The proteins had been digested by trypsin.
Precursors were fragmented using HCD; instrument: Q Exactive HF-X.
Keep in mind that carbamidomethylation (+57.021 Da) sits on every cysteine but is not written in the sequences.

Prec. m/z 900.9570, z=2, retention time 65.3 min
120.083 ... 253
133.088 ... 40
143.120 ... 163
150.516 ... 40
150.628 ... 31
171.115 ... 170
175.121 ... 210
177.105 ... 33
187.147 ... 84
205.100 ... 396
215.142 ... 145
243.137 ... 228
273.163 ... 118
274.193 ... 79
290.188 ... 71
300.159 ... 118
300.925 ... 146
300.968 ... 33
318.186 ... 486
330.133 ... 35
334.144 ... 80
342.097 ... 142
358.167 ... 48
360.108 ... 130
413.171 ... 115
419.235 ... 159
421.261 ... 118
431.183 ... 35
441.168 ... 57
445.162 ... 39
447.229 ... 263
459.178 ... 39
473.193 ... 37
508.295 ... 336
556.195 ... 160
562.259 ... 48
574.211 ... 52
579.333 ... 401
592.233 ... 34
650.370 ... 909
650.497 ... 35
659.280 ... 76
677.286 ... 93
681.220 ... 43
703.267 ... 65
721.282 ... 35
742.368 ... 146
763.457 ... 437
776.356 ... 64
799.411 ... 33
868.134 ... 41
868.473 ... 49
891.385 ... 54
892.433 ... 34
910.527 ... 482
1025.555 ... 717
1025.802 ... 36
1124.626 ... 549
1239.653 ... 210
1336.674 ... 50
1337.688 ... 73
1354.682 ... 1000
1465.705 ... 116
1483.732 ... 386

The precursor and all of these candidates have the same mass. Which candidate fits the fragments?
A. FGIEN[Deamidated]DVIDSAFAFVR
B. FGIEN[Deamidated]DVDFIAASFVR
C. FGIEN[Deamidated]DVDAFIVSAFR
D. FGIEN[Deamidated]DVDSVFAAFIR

Option B. The b and y ions that match come to 15 for A, 21 for B, 16 for C and 15 for D.

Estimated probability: 99%
Ion assignments: imm. F 120.083, int. GI-CO 143.120, int. GI 171.115, y(1) 175.121, a(2) 177.105, b(2) 205.100, int. IE-CO 215.142, int. IE 243.137, y(2) 274.193, a(3) 290.188, int. GIE 300.159, b(3) 318.186, int. N[Deamidated]DV 330.133, int. EN[Deamidated]D-H2O 342.097, int. IEN[Deamidated] 358.167, int. EN[Deamidated]D 360.108, a(4) 419.235, y(3) 421.261, int. N[Deamidated]DVD 445.162, b(4) 447.229, int. EN[Deamidated]DV 459.178, int. IEN[Deamidated]D 473.193, y(4) 508.295, b(5) 562.259, y(5) 579.333, y(6) 650.370, b(6)-H2O 659.280, b(6) 677.286, y(13)^2+ 742.368, y(7) 763.457, b(7) 776.356, b(8) 891.385, y(8) 910.527, y(9) 1025.555, y(10) 1124.626, y(11) 1239.653, y(12)-H2O 1336.674, y(12)-H2O isotope 1337.688, y(12) 1354.682, y(13)-H2O 1465.705, y(13) 1483.732